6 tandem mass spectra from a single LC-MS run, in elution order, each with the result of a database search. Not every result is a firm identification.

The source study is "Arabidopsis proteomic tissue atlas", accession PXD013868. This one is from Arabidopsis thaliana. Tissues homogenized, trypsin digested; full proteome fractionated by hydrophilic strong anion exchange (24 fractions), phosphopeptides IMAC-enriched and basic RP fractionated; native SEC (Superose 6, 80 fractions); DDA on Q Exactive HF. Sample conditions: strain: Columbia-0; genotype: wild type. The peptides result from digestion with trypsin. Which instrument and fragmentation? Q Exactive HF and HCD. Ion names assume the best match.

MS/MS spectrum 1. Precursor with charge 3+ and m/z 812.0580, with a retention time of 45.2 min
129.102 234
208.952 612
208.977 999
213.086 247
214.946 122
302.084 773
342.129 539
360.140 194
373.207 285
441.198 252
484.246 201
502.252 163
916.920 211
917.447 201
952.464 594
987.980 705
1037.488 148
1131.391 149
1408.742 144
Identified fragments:
| m/z | ion |
|---|---|
| 373.21 | y3 +PEK |
| 502.25 | y4 +E |
| 952.46 | y17^2 |
| 987.98 | y18^2 +A |
| 360.14 | b3 +ETE |
| 129.10 | y1-H2O |
| 484.25 | y4-H2O |
| 213.09 | b2-H2O |
| 342.13 | b3-H2O |
| 441.20 | b4-H2O |
Assignment: ETEVAAEADTKETEEAVKEPEK via the M+1 peak, probability 60%; something else, probability 40%

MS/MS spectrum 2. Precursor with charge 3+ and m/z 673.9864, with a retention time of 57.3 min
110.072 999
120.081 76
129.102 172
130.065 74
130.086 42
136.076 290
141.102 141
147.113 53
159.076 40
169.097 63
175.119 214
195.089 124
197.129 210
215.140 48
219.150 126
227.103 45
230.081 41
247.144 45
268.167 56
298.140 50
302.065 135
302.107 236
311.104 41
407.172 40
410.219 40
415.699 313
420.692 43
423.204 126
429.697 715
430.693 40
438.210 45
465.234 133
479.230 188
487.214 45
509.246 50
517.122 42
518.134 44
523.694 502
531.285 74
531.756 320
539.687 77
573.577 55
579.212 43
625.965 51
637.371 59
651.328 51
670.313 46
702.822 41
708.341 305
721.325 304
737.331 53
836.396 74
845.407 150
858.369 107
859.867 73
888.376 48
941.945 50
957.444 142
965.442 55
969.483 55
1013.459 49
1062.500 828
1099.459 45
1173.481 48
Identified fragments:
| m/z | ion |
|---|---|
| 175.12 | y1 +R |
| 737.33 | y5 |
| 836.40 | y6 +V |
| 965.44 | y7 +E |
| 1062.50 | y8 +P |
| 531.76 | y8^2 |
| 195.09 | b2 +HG |
| 509.25 | b5 +NLS |
| 721.33 | b7 +PD |
| 858.37 | b8 +H |
| 429.70 | b8^2 |
| 957.44 | b9 +V |
| 479.23 | b9^2 |
| 420.69 | b8-H2O^2 |
| 197.13 | internal VP |
| 227.10 | internal PE |
| 110.07 | H immonium |
| 120.08 | F immonium |
| 136.08 | Y immonium |
Assignment: HGNLSPDHVPEVYHFDR via the M+1 peak, probability 99%
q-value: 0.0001; Protein's organism: Arabidopsis thaliana

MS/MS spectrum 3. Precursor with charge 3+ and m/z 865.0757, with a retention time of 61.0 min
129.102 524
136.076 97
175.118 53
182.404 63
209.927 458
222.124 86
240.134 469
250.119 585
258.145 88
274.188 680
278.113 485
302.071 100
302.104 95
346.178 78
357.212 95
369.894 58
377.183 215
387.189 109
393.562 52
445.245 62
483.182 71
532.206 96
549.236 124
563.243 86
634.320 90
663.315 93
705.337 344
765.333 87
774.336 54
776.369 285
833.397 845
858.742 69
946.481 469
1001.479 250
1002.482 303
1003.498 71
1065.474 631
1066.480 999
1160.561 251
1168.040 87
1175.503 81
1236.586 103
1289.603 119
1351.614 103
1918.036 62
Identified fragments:
| m/z | ion |
|---|---|
| 175.12 | y1 +R |
| 274.19 | y2 +V |
| 549.24 | y4 +C[+57.0215]D |
| 705.34 | y6 +GV |
| 776.37 | y7 +A |
| 833.40 | y8 +G |
| 946.48 | y9 +L |
| 1160.56 | y11 +DV |
| 1289.60 | y12 +E |
| 1168.04 | y21^2 |
| 258.15 | b2 +EK |
| 387.19 | b3 +E |
| 1175.50 | b10 |
| 774.34 | b13^2 +KED |
| 240.13 | b2-H2O |
| 765.33 | b13-H2O^2 |
| 858.74 | precursor-H2O^3 |
| 357.21 | internal EVK |
Assignment: EKETDENTEVKEDVLGAGVC[+57.0215]DVR via the M+1 peak, probability 99%
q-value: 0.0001

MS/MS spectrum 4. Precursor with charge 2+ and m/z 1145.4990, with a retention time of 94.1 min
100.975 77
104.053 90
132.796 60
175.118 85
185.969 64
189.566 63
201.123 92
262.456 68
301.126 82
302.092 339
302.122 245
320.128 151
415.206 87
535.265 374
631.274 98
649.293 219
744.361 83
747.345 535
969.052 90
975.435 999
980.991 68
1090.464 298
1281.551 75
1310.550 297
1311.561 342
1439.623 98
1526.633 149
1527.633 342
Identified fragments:
| m/z | ion |
|---|---|
| 175.12 | y1 +R |
| 535.27 | y5 |
| 747.35 | y7 +PD |
| 975.44 | y9 +PM |
| 1090.46 | y10 +D |
| 1310.55 | y12 +GY |
| 1526.63 | y14 +SE |
| 320.13 | b3 +TSM |
| 631.27 | b6-H2O |
| 744.36 | b7-H2O |
| 201.12 | internal LS |
| 104.05 | M immonium |
| 1311.56 | y12 isotope |
| 1527.63 | y14 isotope |
Assignment: TSMLTDLSEGYDPMPDSMAAR via the M+2 peak, probability 90%
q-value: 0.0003

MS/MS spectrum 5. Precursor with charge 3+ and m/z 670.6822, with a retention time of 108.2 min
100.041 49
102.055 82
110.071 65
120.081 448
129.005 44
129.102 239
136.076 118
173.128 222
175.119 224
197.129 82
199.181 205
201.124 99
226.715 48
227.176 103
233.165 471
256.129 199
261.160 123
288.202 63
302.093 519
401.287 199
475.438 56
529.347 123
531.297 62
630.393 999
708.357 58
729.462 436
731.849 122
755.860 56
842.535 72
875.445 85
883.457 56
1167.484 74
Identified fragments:
| m/z | ion |
|---|---|
| 175.12 | y1 +R |
| 288.20 | y2 +L |
| 401.29 | y3 +L |
| 529.35 | y4 +Q |
| 630.39 | y5 +T |
| 729.46 | y6 +V |
| 842.54 | y7 +L |
| 261.16 | b2 +LF |
| 1167.48 | b9 |
| 731.85 | b12-H2O^2 |
| 233.17 | a2 |
| 173.13 | internal VT-CO |
| 199.18 | internal LL-CO |
| 201.12 | internal VT |
| 227.18 | internal LL |
| 102.06 | E immonium |
| 120.08 | F immonium |
Assignment: LFEM[+15.9949]EKEDELVTQLLR via the M+1 peak, probability 99%
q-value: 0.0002

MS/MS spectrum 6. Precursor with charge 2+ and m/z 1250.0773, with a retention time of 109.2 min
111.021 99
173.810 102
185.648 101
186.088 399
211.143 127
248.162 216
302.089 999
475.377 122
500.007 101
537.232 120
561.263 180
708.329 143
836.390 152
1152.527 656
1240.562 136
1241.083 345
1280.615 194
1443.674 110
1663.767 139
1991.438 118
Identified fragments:
| m/z | ion |
|---|---|
| 248.16 | y2 +TK |
| 537.23 | y4 +C[+57.0215]E |
| 1152.53 | y9 |
| 1280.62 | y10 +K |
| 1443.67 | y11 +Y |
| 186.09 | b2 +GQ |
| 561.26 | b5 +FDL |
| 708.33 | b6 +F |
| 836.39 | b7 +Q |
| 1240.56 | precursor-NH3^2 |
Assignment: GQFDLFQSMYKPFLEEC[+57.0215]ETK via the M+2 peak, probability 90%
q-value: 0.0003